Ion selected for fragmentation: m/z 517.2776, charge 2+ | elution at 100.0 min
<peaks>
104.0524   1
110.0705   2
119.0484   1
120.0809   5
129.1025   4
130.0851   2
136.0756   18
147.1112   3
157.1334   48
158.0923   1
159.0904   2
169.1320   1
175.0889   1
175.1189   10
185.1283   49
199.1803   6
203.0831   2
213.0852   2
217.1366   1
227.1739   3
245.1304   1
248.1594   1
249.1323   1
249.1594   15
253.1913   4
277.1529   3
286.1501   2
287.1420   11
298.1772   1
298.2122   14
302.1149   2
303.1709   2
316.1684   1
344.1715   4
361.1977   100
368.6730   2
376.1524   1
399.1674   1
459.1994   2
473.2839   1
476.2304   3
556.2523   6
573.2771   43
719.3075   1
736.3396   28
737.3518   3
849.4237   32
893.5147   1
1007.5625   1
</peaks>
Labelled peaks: 175.12: y1 +R; 361.20: y2 +W; 573.28: y4 +PD; 287.14: y4^2; 736.34: y5 +Y; 368.67: y5^2; 849.42: y6 +L; 185.13: b2 +AL; 298.21: b3 +L; 158.09: y1-NH3; 344.17: y2-NH3; 459.20: y3-NH3; 556.25: y4-NH3; 719.31: y5-NH3; 157.13: a2; 199.18: LL-CO internal; 213.09: PD internal; 227.17: LL internal; 249.16: LY-CO internal; 277.15: LY internal; 302.11: DW internal; 376.15: YPD internal; 399.17: PDW internal; 136.08: imm. Y; 159.09: imm. W
Candidate: ALLYPDWR
How sure: 99%
Alternative assignments: none close
Formula: C50H72N12O12 | Cleavages seen: 5 of 7 | Source protein: Butyrophilin-like protein 1 (Btnl1, Q7TST0) | Residues: 327-334 | Taxon: Mus musculus | Residues the ladder does not order: A1-L2, P5-D6

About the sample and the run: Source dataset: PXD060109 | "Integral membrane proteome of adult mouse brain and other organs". Source organism: Mus musculus. Conditions of this sample: genotype: wild type; material: intestine; extract: integral membrane fraction (carbonate-extracted); time: adult. Digestion enzyme: trypsin.